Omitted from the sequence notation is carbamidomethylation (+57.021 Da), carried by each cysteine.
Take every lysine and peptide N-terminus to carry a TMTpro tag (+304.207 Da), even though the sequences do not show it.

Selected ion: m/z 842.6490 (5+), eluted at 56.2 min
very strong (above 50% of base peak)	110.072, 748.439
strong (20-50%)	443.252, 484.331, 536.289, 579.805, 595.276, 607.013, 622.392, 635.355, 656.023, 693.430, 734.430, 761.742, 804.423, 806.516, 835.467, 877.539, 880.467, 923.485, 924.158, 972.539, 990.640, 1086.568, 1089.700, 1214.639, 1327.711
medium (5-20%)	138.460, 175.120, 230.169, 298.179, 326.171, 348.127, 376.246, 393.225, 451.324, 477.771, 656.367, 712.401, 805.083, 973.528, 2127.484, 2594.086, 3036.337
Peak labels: 110.072 = immonium H; 175.120 = y1; 376.246 = b1; 393.225 = y3; 443.252 = b5^2+; 477.771 = y8-18^2+; 536.289 = b2; 579.805 = b8^2+; 607.013 = b11^3+; 635.355 = b3; 656.023 = b12^3+; 712.401 = y12-17^2+; 734.430 = y6; 748.439 = b4; 761.742 = b15^3+; 804.423 = b16^3+; 835.467 = y7; 880.467 = b18^3+; 923.485 = b19^3+; 972.539 = y8; 1086.568 = y9; 1214.639 = y10; 1327.711 = y11
Candidates:
- ACVIHGTDLKDFTSEQIDEILQNHTEIVFAR picked at isotope +1 90%
Molecular formula: C173[13C]14H297N45[15N]4O58S
Monoisotopic mass: 4207.1869 Da
Bond coverage: 20 of 30
Measured neutral mass: 4208.209 Da (M+1 peak)
Stretches of unproven order: G6-D8, L9-D11, T13-E15, I17-D18, E26-V28, F29-A30

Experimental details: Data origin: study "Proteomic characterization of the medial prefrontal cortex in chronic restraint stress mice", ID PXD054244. Biological source: Mus musculus. Sample conditions: material: medial prefrontal cortex. Digest: trypsin. These spectra were measured on Orbitrap Fusion Lumos.